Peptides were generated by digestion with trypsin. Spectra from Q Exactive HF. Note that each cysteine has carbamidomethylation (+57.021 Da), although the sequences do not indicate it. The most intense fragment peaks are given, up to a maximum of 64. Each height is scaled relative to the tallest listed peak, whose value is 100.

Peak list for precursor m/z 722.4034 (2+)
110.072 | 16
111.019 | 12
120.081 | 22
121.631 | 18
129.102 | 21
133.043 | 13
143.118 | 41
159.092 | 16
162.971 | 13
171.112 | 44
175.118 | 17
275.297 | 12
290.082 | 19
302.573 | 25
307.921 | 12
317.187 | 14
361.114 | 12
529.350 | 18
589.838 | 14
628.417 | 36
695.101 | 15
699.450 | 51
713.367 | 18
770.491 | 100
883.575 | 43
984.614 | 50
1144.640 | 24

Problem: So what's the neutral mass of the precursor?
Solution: It comes to 1442.792 Da, via (m/z − 1.00728) × 2.

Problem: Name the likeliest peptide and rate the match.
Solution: VAECTLAAVVLAAR (confidence 99%)

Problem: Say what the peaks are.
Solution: 133.043 -> immonium C(cam); 143.118 -> a2; 171.112 -> b2; 175.118 -> y1; 290.082 -> int. EC; 317.187 -> y3; 361.114 -> int. AEC; 529.350 -> y5; 628.417 -> y6; 699.450 -> y7; 770.491 -> y8; 883.575 -> y9; 984.614 -> y10; 1144.640 -> y11

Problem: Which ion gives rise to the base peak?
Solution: m/z 770.491 is assigned as y8, that is, the last 8 residues (AAVVLAAR), charge 1+.

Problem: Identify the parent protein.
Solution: Galactokinase (ASPBRDRAFT_125845, A0A1L9UJQ8), residues 281 to 294.

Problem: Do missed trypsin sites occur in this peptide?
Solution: It has none.